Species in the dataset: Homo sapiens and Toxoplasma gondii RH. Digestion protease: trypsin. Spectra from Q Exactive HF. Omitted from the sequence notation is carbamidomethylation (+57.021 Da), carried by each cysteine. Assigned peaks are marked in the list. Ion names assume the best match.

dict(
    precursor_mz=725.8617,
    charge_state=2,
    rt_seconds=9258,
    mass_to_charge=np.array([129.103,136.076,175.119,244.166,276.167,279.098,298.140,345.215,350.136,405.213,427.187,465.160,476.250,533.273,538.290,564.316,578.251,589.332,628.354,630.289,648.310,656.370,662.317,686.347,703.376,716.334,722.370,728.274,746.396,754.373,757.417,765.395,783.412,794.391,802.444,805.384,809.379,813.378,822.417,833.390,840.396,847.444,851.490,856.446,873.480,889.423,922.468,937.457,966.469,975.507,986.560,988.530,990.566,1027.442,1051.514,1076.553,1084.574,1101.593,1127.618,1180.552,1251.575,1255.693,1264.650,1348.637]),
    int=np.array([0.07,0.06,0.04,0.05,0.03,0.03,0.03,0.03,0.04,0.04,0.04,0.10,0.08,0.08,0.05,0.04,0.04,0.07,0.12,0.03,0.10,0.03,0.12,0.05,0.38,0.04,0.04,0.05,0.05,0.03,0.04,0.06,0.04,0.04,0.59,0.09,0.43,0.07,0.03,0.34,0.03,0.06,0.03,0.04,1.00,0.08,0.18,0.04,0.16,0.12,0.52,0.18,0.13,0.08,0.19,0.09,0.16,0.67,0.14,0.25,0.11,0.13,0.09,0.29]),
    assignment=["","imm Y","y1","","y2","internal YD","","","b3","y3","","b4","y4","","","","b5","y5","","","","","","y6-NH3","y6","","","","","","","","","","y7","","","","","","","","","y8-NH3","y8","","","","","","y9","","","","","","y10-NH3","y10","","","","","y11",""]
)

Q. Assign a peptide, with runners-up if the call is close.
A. DAYDLAVNLAETR (near certain)

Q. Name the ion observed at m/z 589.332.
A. That peak, m/z 589.332, is y5: the last 5 residues (LAETR), charge 1+.

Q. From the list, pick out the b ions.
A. b3, b4 and b5.